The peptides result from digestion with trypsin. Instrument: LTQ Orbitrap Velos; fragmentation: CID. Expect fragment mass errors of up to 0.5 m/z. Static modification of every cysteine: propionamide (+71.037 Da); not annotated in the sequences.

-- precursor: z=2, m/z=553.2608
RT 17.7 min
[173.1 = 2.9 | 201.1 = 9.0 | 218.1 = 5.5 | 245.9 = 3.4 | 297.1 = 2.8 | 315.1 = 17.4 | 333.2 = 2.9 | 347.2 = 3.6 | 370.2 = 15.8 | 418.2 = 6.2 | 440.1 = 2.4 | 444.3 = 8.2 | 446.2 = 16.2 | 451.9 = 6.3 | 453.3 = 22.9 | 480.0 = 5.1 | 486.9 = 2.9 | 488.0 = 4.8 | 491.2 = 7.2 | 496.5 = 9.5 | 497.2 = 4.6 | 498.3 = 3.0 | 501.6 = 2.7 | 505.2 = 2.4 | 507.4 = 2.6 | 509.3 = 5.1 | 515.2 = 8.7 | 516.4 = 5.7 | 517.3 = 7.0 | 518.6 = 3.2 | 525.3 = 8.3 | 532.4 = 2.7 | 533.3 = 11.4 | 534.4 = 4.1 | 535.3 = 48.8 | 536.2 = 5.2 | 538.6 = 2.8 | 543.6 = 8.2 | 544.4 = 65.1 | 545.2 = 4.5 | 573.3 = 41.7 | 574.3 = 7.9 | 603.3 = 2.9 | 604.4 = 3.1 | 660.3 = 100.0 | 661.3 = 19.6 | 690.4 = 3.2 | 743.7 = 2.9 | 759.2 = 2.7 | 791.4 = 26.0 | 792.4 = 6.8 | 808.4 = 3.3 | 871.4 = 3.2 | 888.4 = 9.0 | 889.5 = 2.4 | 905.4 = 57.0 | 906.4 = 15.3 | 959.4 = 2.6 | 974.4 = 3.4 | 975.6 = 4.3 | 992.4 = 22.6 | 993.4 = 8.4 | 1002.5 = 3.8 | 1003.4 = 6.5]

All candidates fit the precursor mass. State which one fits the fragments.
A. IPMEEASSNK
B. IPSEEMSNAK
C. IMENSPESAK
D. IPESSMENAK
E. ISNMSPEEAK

Answer: E

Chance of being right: 0.99
Ions assigned:
- 173.1: a2
- 201.1: b2
- 218.1: y2
- 297.1: b3-H2O
- 315.1: b3
- 347.2: y3
- 418.2: a4
- 444.3: y8-H2O(2+)
- 446.2: b4
- 453.3: y8(2+)
- 505.2: a5
- 515.2: b5-H2O
- 533.3: b5
- 534.4: b5 iso1
- 544.4: parent-H2O(2+)
- 573.3: y5
- 574.3: y5 iso1
- 660.3: y6
- 661.3: y6 iso1
- 791.4: y7
- 792.4: y7 iso1
- 871.4: b8-NH3
- 888.4: b8
- 889.5: b8 iso1
- 905.4: y8
- 906.4: y8 iso1
- 959.4: b9
- 974.4: y9-H2O
- 992.4: y9
- 993.4: y9 iso1